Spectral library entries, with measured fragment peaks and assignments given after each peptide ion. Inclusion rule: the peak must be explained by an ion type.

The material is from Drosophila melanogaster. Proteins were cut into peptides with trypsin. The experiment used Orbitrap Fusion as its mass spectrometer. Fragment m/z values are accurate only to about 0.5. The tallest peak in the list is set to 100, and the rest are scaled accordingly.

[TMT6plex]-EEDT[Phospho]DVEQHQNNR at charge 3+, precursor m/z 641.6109
(403.28; 5) <y3>
(463.21; 4) <y7 2+>
(513.03; 13) <y8 2+>
(531.19; 12) <y4>
(603.29; 25) <b3>
(608.98; 100) <precursor-H3PO4 3+>
(668.26; 11) <y5>
(686.40; 7) <b4-H3PO4>
(801.16; 9) <b5-H3PO4>
(899.33; 11) <b5>
(925.56; 5) <y7>
(998.55; 4) <b6>
(999.74; 3) <b6 M+1>
(1255.55; 3) <b8>
Estimated probability: 0.99